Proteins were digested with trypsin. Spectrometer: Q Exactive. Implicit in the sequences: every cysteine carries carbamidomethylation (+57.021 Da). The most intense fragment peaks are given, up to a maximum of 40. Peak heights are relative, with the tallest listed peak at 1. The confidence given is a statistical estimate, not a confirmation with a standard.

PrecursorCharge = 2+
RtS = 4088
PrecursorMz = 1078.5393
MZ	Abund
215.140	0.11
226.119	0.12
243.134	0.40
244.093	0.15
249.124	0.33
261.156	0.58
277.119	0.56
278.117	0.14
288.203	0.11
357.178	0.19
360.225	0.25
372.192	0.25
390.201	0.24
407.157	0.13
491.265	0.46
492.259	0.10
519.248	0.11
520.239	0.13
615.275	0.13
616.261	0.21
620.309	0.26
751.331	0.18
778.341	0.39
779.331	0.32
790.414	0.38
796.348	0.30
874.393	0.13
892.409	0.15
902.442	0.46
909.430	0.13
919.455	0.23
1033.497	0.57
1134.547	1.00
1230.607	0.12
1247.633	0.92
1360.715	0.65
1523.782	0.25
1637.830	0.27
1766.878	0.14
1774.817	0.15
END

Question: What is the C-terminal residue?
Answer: Lysine, K.

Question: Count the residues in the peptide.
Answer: It contains 18 residues.

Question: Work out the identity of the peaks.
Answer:
- 261.156: y2 +NK
- 360.225: y3 +V
- 491.265: y4 +M
- 620.309: y5 +E
- 790.414: y7 +GL
- 919.455: y8 +E
- 1033.497: y9 +N
- 1134.547: y10 +T
- 1247.633: y11 +L
- 1360.715: y12 +L
- 1523.782: y13 +Y
- 1637.830: y14 +N
- 1766.878: y15 +E
- 277.119: b2 +EF
- 390.201: b3 +L
- 519.248: b4 +E
- 796.348: b6 +NY
- 909.430: b7 +L
- 1230.607: y11-NH3
- 372.192: b3-H2O
- 615.275: b5-H2O
- 616.261: b5-NH3
- 778.341: b6-H2O
- 779.331: b6-NH3
- 892.409: b7-NH3
- 249.124: a2
- 215.140: int LT
- 243.134: int LE
- 244.093: int EN
- 278.117: int NY
- 357.178: int LEN
- 407.157: int ENY
- 520.239: int LENY

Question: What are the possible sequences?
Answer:
- EFLENYLLTNEGLEMVNK 0.99

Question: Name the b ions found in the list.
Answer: b2, b3, b4, b6 and b7.

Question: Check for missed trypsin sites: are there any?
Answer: Missed cleavages: none.

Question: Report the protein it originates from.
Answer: Maltodextrin-binding protein (malE, A0A6L9JMS6), residues 307 to 324.

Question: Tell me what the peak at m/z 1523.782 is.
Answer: The ion y13 gives the peak at m/z 1523.782; it corresponds to the last 13 residues (YLLTNEGLEMVNK), charge 1+.